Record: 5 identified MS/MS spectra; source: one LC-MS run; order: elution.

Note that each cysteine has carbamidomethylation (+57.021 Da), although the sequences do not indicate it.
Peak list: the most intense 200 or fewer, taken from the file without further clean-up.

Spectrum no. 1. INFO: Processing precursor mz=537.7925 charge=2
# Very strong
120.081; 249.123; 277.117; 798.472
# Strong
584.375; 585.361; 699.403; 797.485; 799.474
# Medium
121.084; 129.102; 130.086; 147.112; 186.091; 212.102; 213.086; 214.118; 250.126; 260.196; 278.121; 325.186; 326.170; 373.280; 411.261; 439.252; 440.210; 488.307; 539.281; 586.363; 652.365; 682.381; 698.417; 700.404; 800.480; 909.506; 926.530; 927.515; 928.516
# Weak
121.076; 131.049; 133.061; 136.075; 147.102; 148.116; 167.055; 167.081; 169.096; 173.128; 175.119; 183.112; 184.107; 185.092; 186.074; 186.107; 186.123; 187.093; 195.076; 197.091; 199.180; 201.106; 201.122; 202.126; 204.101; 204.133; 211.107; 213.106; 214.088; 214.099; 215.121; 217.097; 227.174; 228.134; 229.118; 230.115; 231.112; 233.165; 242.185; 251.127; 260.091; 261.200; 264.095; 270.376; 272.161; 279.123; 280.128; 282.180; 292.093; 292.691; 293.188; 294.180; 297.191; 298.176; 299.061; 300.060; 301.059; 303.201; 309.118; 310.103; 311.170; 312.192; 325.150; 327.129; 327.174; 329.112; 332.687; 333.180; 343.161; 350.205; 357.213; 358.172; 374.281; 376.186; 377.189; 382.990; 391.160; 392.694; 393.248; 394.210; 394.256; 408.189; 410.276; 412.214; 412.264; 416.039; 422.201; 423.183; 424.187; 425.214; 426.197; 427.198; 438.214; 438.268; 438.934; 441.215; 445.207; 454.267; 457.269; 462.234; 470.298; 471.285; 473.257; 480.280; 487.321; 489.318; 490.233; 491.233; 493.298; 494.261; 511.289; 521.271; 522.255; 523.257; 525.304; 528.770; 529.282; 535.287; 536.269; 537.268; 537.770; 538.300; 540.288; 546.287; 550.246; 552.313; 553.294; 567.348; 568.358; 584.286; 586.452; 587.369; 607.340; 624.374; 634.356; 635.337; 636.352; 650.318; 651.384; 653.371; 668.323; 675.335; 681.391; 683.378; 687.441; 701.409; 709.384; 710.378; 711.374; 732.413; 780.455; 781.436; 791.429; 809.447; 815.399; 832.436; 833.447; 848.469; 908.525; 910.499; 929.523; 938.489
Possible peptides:
* FEVNPN[Deamidated]LIK	secure
Formula: C50H79N11O15 | Error: -4.9 ppm | Backbone bonds with an ion: 8 of 8 | Residues the ladder does not order: none
Labelled peaks:
| m/z | ion |
|---|---|
| 147.112 | y1 |
| 260.196 | y2 |
| 373.280 | y3 |
| 488.307 | y4 |
| 585.361 | y5 |
| 293.188 | y5^2 |
| 699.403 | y6 |
| 350.205 | y6^2 |
| 798.472 | y7 |
| 927.515 | y8 |
| 277.117 | b2 |
| 376.186 | b3 |
| 490.233 | b4 |
| 815.399 | b7 |
| 129.102 | y1-H2O |
| 130.086 | y1-NH3 |
| 242.185 | y2-H2O |
| 470.298 | y4-H2O |
| 471.285 | y4-NH3 |
| 682.381 | y6-NH3 |
| 909.506 | y8-H2O |
| 358.172 | b3-H2O |
| 249.123 | a2 |
| 462.234 | a4 |
| 529.282 | precursor-NH3^2 |
| 184.107 | NP-CO internal |
| 185.092 | PN[Deamidated]-CO internal |
| 186.123 | VN-CO internal |
| 199.180 | LI-CO internal |
| 201.122 | EV-CO internal |
| 211.107 | EV-H2O internal |
| 212.102 | NP internal |
| 213.086 | PN[Deamidated] internal |
| 214.118 | VN internal |
| 227.174 | LI internal |
| 229.118 | EV internal |
| 311.170 | VNP internal |
| 325.150 | EVN-H2O internal |
| 326.170 | PN[Deamidated]L internal |
| 327.129 | NPN[Deamidated] internal |
| 343.161 | EVN internal |
| 426.197 | VNPN[Deamidated] internal |
| 439.252 | PN[Deamidated]LI internal |
| 120.081 | imm. F |
| 121.084 | imm. F M+1 |
| 148.116 | y1 M+1 |
| 202.126 | EV-CO internal M+1 |
| 213.106 | NP internal M+1 |
| 214.088 | PN[Deamidated] internal M+1 |
| 215.121 | VN internal M+1 |
| 250.126 | a2 M+1 |
| 251.127 | a2 M+2 |
| 261.200 | y2 M+1 |
| 278.121 | b2 M+1 |
| 279.123 | b2 M+2 |
| 327.174 | PN[Deamidated]L internal M+1 |
| 374.281 | y3 M+1 |
| 377.189 | b3 M+1 |
| 427.198 | VNPN[Deamidated] internal M+1 |
| 491.233 | b4 M+1 |
| 586.363 | y5 M+1 |
| 587.369 | y5 M+2 |
| 700.404 | y6 M+1 |
| 701.409 | y6 M+2 |
| 799.474 | y7 M+1 |
| 800.480 | y7 M+2 |
| 928.516 | y8 M+1 |
| 929.523 | y8 M+2 |

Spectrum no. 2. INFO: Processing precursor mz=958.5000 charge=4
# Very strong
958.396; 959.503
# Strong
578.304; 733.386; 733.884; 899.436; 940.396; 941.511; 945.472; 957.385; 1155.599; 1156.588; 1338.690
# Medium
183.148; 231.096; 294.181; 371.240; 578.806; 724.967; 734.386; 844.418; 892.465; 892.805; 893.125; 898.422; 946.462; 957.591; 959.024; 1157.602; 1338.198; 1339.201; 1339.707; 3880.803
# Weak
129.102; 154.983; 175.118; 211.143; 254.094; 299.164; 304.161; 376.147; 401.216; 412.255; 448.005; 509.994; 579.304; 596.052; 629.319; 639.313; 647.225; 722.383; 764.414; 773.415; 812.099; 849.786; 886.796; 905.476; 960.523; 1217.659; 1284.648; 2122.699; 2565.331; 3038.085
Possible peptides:
* ALEHSALAINHKLEIKYIDSADLEPITSQEEPVR at M+1	probable
Formula: C169H273N45O56 | Backbone bonds with an ion: 10 of 33 | Residues the ladder does not order: A1-L7, A8-E14, I15-A21, D22-L23, P25-I26, S28-Q29, P32-V33
Labelled peaks:
| m/z | ion |
|---|---|
| 175.118 | y1 |
| 371.240 | y3 |
| 629.319 | y5 |
| 844.418 | y7 |
| 945.472 | y8 |
| 1155.599 | y10 |
| 578.304 | y10^2 |
| 1284.648 | y11 |
| 722.383 | b7 |
| 764.414 | b14^2 |
| 773.415 | b21^3 |
| 1338.198 | b24^2 |
| 892.465 | b24^3 |
| 412.255 | LAIN internal |
| 578.806 | y10^2 M+1 |
| 579.304 | y10^2 M+2 |
| 892.805 | b24^3 M+1 |
| 1338.690 | b24^2 M+1 |
| 1339.201 | b24^2 M+2 |
| 1339.707 | b24^2 M+3 |

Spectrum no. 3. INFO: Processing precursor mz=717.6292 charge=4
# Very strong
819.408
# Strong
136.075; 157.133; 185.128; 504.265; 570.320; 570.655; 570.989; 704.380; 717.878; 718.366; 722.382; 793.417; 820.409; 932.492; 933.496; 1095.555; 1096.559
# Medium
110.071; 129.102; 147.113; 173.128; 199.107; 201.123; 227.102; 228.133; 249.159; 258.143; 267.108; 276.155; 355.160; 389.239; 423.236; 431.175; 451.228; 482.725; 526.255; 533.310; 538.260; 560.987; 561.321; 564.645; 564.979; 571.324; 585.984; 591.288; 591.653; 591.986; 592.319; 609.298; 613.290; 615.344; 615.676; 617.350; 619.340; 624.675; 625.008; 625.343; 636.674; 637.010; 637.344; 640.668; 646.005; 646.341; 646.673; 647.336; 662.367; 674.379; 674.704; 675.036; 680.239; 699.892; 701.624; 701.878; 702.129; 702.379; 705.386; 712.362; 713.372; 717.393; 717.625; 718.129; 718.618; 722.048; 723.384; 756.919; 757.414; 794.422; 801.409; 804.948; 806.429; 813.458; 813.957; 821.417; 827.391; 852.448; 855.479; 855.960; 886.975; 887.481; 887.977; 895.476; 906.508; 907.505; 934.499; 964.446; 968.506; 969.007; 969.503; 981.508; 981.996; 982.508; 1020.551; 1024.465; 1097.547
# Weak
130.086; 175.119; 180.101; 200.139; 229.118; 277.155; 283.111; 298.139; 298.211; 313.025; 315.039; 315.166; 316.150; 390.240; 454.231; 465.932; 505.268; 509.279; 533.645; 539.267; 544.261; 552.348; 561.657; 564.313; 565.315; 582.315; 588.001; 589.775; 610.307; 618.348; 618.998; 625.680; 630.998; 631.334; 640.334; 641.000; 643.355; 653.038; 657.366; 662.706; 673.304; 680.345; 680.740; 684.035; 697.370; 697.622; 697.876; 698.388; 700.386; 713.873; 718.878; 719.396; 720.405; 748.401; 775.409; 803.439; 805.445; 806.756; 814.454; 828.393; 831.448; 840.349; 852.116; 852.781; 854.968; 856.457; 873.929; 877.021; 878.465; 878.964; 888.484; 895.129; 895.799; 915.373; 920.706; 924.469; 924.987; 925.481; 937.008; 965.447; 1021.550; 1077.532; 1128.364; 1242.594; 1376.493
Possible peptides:
* ALEHSALAINHKLNLM[Oxidation]YIDSIDLEK	secure
Formula: C127H207N33O40S | Error: -0.8 ppm | Backbone bonds with an ion: 22 of 24 | Residues the ladder does not order: A1-L2, H11-K12
Labelled peaks:
| m/z | ion |
|---|---|
| 147.113 | y1 |
| 276.155 | y2 |
| 389.239 | y3 |
| 504.265 | y4 |
| 617.350 | y5 |
| 704.380 | y6 |
| 819.408 | y7 |
| 932.492 | y8 |
| 1095.555 | y9 |
| 1242.594 | y10 |
| 981.508 | y16^2 |
| 806.429 | y21^3 |
| 852.116 | y22^3 |
| 895.129 | y23^3 |
| 185.128 | b2 |
| 451.228 | b4 |
| 538.260 | b5 |
| 609.298 | b6 |
| 722.382 | b7 |
| 793.417 | b8 |
| 906.508 | b9 |
| 1020.551 | b10 |
| 643.355 | b12^2 |
| 699.892 | b13^2 |
| 756.919 | b14^2 |
| 813.458 | b15^2 |
| 886.975 | b16^2 |
| 591.653 | b16^3 |
| 968.506 | b17^2 |
| 646.005 | b17^3 |
| 722.048 | b19^3 |
| 129.102 | y1-H2O |
| 130.086 | y1-NH3 |
| 258.143 | y2-H2O |
| 613.290 | y10-NH3^2 |
| 591.288 | b6-H2O |
| 775.409 | b8-H2O |
| 748.401 | b14-NH3^2 |
| 804.948 | b15-NH3^2 |
| 878.465 | b16-NH3^2 |
| 157.133 | a2 |
| 423.236 | a4 |
| 701.624 | precursor-CH4SO^4 |
| 713.372 | precursor-NH3^4 |
| 717.625 | precursor^4 |
| 173.128 | SI-CO internal |
| 200.139 | IN-CO internal |
| 201.123 | SI internal |
| 228.133 | IN internal |
| 229.118 | ID internal |
| 249.159 | YI-CO internal |
| 267.108 | EH internal |
| 277.155 | YI internal |
| 298.139 | IDS-H2O internal |
| 298.211 | LAI internal |
| 316.150 | IDS internal |
| 431.175 | DSID internal |
| 110.071 | imm. H |
| 136.075 | imm. Y |
| 390.240 | y3 M+1 |
| 505.268 | y4 M+1 |
| 539.267 | b5 M+1 |
| 591.986 | b16^3 M+1 |
| 592.319 | b16^3 M+2 |
| 618.348 | y5 M+1 |
| 646.341 | b17^3 M+1 |
| 646.673 | b17^3 M+2 |
| 701.878 | precursor-CH4SO^4 M+1 |
| 702.129 | precursor-CH4SO^4 M+2 |
| 702.379 | precursor-CH4SO^4 M+3 |
| 705.386 | y6 M+1 |
| 717.878 | precursor^4 M+1 |
| 718.129 | precursor^4 M+2 |
| 723.384 | b7 M+1 |
| 757.414 | b14^2 M+1 |
| 794.422 | b8 M+1 |
| 805.445 | b15-NH3^2 M+1 |
| 806.756 | y21^3 M+1 |
| 813.957 | b15^2 M+1 |
| 814.454 | b15^2 M+2 |
| 820.409 | y7 M+1 |
| 821.417 | y7 M+2 |
| 852.448 | y22^3 M+1 |
| 852.781 | y22^3 M+2 |
| 878.964 | b16-NH3^2 M+1 |
| 887.481 | b16^2 M+1 |
| 887.977 | b16^2 M+2 |
| 888.484 | b16^2 M+3 |
| 907.505 | b9 M+1 |
| 933.496 | y8 M+1 |
| 934.499 | y8 M+2 |
| 969.007 | b17^2 M+1 |
| 969.503 | b17^2 M+2 |
| 1021.550 | b10 M+1 |
| 1096.559 | y9 M+1 |

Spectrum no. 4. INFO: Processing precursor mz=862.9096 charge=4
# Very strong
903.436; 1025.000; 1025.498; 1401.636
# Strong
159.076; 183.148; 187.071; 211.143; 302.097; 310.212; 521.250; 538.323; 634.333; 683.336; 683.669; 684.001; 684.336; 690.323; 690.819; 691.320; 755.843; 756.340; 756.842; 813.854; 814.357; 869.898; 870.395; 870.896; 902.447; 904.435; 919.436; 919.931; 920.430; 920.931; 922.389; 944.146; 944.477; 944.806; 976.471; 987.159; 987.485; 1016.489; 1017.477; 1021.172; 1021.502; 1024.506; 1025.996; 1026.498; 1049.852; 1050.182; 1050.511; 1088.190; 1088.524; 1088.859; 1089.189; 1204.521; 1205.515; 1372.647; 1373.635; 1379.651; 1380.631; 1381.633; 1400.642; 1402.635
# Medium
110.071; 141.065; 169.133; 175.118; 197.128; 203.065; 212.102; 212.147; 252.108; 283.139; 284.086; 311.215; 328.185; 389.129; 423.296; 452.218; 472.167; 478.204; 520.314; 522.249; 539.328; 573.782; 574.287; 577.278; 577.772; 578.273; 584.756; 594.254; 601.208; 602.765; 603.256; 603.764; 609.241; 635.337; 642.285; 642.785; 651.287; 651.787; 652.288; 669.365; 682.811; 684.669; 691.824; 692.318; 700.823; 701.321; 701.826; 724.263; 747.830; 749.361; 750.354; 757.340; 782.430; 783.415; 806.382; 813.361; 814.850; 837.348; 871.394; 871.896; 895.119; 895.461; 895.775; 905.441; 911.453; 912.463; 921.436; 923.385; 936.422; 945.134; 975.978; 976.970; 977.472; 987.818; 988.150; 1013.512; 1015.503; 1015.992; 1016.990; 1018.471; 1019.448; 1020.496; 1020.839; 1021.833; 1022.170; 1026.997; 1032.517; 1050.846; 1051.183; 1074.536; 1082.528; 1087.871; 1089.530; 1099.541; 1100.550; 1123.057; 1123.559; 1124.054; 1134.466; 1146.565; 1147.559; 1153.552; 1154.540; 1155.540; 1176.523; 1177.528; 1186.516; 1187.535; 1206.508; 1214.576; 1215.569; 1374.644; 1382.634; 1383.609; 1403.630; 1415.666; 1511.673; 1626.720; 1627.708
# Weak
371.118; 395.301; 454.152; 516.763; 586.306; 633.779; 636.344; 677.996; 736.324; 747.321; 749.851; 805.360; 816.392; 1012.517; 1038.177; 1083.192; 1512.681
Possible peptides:
* DADSTEFRPNAPVPLVIDMPEHNPGN[Deamidated]LGGTMR	secure
Formula: C147H230N42O50S2 | Error: -2.7 ppm | Backbone bonds with an ion: 25 of 31 | Residues the ladder does not order: D1-A2, N10-A11, P20-E21, G28-M31
Labelled peaks:
| m/z | ion |
|---|---|
| 175.118 | y1 |
| 521.250 | y5 |
| 634.333 | y6 |
| 749.361 | y7 |
| 806.382 | y8 |
| 903.436 | y9 |
| 452.218 | y9^2 |
| 1017.477 | y10 |
| 1154.540 | y11 |
| 577.772 | y11^2 |
| 1380.631 | y13 |
| 690.819 | y13^2 |
| 1511.673 | y14 |
| 756.340 | y14^2 |
| 813.854 | y15^2 |
| 870.395 | y16^2 |
| 919.931 | y17^2 |
| 976.471 | y18^2 |
| 1025.000 | y19^2 |
| 683.669 | y19^3 |
| 1074.536 | y20^2 |
| 1123.057 | y21^2 |
| 895.119 | y25^3 |
| 944.146 | y26^3 |
| 987.159 | y27^3 |
| 1020.839 | y28^3 |
| 1049.852 | y29^3 |
| 1088.190 | y30^3 |
| 816.392 | y30^4 |
| 187.071 | b2 |
| 302.097 | b3 |
| 389.129 | b4 |
| 922.389 | b8 |
| 1019.448 | b9 |
| 1204.521 | b11 |
| 602.765 | b11^2 |
| 651.287 | b12^2 |
| 1400.642 | b13 |
| 700.823 | b13^2 |
| 633.779 | y12-NH3^2 |
| 747.830 | y14-NH3^2 |
| 1016.489 | y19-NH3^2 |
| 284.086 | b3-H2O |
| 371.118 | b4-H2O |
| 472.167 | b5-H2O |
| 601.208 | b6-H2O |
| 1186.516 | b11-H2O |
| 594.254 | b11-NH3^2 |
| 642.785 | b12-NH3^2 |
| 1383.609 | b13-NH3 |
| 159.076 | a2 |
| 1176.523 | a11 |
| 1372.647 | a13 |
| 169.133 | PV-CO internal |
| 183.148 | PL-CO internal |
| 197.128 | PV internal |
| 203.065 | DS internal |
| 211.143 | PL internal |
| 212.102 | PN internal |
| 252.108 | HN internal |
| 283.139 | PNA internal |
| 310.212 | VPL internal |
| 328.185 | VID internal |
| 423.296 | PLVI internal |
| 478.204 | PEHN internal |
| 538.323 | PLVID internal |
| 669.365 | PLVIDM internal |
| 110.071 | imm. H |
| 212.147 | PL internal M+1 |
| 311.215 | VPL internal M+1 |
| 522.249 | y5 M+1 |
| 539.328 | PLVID internal M+1 |
| 578.273 | y11^2 M+1 |
| 635.337 | y6 M+1 |
| 636.344 | y6 M+2 |
| 651.787 | b12^2 M+1 |
| 652.288 | b12^2 M+2 |
| 684.001 | y19^3 M+1 |
| 684.336 | y19^3 M+2 |
| 684.669 | y19^3 M+3 |
| 691.320 | y13^2 M+1 |
| 691.824 | y13^2 M+2 |
| 701.321 | b13^2 M+1 |
| 701.826 | b13^2 M+2 |
| 756.842 | y14^2 M+1 |
| 757.340 | y14^2 M+2 |
| 814.357 | y15^2 M+1 |
| 870.896 | y16^2 M+1 |
| 871.394 | y16^2 M+2 |
| 871.896 | y16^2 M+3 |
| 895.461 | y25^3 M+1 |
| 904.435 | y9 M+1 |
| 905.441 | y9 M+2 |
| 920.430 | y17^2 M+1 |
| 920.931 | y17^2 M+2 |
| 921.436 | y17^2 M+3 |
| 923.385 | b8 M+1 |
| 944.477 | y26^3 M+1 |
| 944.806 | y26^3 M+2 |
| 945.134 | y26^3 M+3 |
| 976.970 | y18^2 M+1 |
| 977.472 | y18^2 M+2 |
| 987.485 | y27^3 M+1 |
| 987.818 | y27^3 M+2 |
| 988.150 | y27^3 M+3 |
| 1016.990 | y19-NH3^2 M+1 |
| 1018.471 | y10 M+1 |
| 1021.172 | y28^3 M+1 |
| 1021.502 | y28^3 M+2 |
| 1021.833 | y28^3 M+3 |
| 1025.498 | y19^2 M+1 |
| 1025.996 | y19^2 M+2 |
| 1026.498 | y19^2 M+3 |
| 1050.182 | y29^3 M+1 |
| 1050.511 | y29^3 M+2 |
| 1050.846 | y29^3 M+3 |
| 1088.524 | y30^3 M+1 |
| 1088.859 | y30^3 M+2 |
| 1089.189 | y30^3 M+3 |
| 1123.559 | y21^2 M+1 |
| 1124.054 | y21^2 M+2 |
| 1155.540 | y11 M+1 |
| 1177.528 | a11 M+1 |
| 1205.515 | b11 M+1 |
| 1381.633 | y13 M+1 |
| 1382.634 | y13 M+2 |
| 1401.636 | b13 M+1 |
| 1402.635 | b13 M+2 |
| 1403.630 | b13 M+3 |
| 1512.681 | y14 M+1 |

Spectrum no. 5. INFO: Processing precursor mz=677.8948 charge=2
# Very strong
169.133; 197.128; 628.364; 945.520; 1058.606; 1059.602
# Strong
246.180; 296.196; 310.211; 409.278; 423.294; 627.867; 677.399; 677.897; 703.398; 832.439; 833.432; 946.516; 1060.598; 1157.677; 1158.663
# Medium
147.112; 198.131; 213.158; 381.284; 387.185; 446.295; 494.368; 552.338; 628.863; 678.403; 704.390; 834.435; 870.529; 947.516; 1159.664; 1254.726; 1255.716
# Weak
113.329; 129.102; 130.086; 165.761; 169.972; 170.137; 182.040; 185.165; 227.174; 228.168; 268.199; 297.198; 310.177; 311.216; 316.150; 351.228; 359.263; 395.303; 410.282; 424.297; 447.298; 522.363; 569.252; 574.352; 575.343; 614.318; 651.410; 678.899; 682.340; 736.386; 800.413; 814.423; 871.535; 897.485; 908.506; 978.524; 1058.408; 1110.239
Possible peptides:
* VPVLLEEQSIVK at M+1	probable
Formula: C62H108N14O19 | Backbone bonds with an ion: 11 of 11 | Residues the ladder does not order: none
Labelled peaks:
| m/z | ion |
|---|---|
| 147.112 | y1 |
| 246.180 | y2 |
| 359.263 | y3 |
| 446.295 | y4 |
| 574.352 | y5 |
| 703.398 | y6 |
| 832.439 | y7 |
| 945.520 | y8 |
| 1058.606 | y9 |
| 1157.677 | y10 |
| 1254.726 | y11 |
| 627.867 | y11^2 |
| 197.128 | b2 |
| 296.196 | b3 |
| 409.278 | b4 |
| 522.363 | b5 |
| 651.410 | b6 |
| 908.506 | b8 |
| 129.102 | y1-H2O |
| 130.086 | y1-NH3 |
| 228.168 | y2-H2O |
| 814.423 | y7-H2O |
| 169.133 | a2 |
| 268.199 | a3 |
| 381.284 | a4 |
| 494.368 | a5 |
| 677.399 | precursor^2 |
| 185.165 | VL-CO internal |
| 213.158 | VL internal |
| 227.174 | LL internal |
| 310.211 | PVL internal |
| 423.294 | PVLL internal |
| 552.338 | PVLLE internal |
| 170.137 | a2 M+1 |
| 198.131 | b2 M+1 |
| 297.198 | b3 M+1 |
| 311.216 | PVL internal M+1 |
| 410.282 | b4 M+1 |
| 424.297 | PVLL internal M+1 |
| 447.298 | y4 M+1 |
| 628.364 | y11^2 M+1 |
| 628.863 | y11^2 M+2 |
| 677.897 | precursor^2 M+1 |
| 678.403 | precursor^2 M+2 |
| 678.899 | precursor^2 M+3 |
| 946.516 | y8 M+1 |
| 947.516 | y8 M+2 |
| 1059.602 | y9 M+1 |
| 1060.598 | y9 M+2 |

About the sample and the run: Sampled organism(s): Homo sapiens. The digest was prepared with trypsin. Fragmentation technique: HCD.